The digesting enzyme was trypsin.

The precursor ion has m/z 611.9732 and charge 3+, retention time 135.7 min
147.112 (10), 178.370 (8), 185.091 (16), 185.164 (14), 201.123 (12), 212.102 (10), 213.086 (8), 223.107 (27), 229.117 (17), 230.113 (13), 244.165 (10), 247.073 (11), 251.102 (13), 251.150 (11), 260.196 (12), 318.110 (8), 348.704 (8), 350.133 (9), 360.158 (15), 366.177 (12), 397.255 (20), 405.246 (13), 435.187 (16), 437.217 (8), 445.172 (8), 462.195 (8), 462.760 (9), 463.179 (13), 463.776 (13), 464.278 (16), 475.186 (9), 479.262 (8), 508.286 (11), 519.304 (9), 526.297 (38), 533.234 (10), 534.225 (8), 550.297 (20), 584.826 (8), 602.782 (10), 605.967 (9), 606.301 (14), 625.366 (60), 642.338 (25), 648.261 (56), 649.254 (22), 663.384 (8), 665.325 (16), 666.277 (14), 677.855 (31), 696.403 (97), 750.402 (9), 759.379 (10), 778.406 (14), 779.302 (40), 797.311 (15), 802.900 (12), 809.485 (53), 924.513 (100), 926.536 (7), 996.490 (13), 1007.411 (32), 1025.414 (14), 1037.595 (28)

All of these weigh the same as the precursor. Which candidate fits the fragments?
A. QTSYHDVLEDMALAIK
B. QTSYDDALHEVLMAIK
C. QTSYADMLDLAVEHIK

C, i.e. QTSYADMLDLAVEHIK. The matched b and y ions number 6 for A, 6 for B and 22 for C.

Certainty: 99%
Fragment assignments: 147.11 -> y1 | 201.12 -> internal LD-CO | 212.10 -> b2-H2O | 213.09 -> b2-NH3 | 223.11 -> internal SY-CO | 229.12 -> internal LD | 230.11 -> b2 | 247.07 -> internal DM | 251.10 -> internal SY | 251.15 -> internal HI | 260.20 -> y2 | 318.11 -> internal ADM | 348.70 -> y6²⁺ | 350.13 -> internal YAD | 360.16 -> internal DML | 366.18 -> internal VEH | 397.26 -> y3 | 405.25 -> y7²⁺ | 437.22 -> internal AVEH | 462.20 -> b4-H2O | 462.76 -> y8²⁺ | 463.18 -> b4-NH3 | 475.19 -> internal DMLD | 479.26 -> internal VEHI | 508.29 -> y4-H2O | 519.30 -> y9²⁺ | 526.30 -> y4 | 533.23 -> b5-H2O | 584.83 -> y10²⁺ | 605.97 -> prec-H2O³⁺ | 606.30 -> prec-NH3³⁺ | 625.37 -> y5 | 642.34 -> y11²⁺ | 648.26 -> b6-H2O | 666.28 -> b6 | 677.86 -> y12²⁺ | 696.40 -> y6 | 759.38 -> y13²⁺ | 779.30 -> b7-H2O | 797.31 -> b7 | 802.90 -> y14²⁺ | 809.49 -> y7 | 924.51 -> y8 | 1007.41 -> b9-H2O | 1025.41 -> b9 | 1037.60 -> y9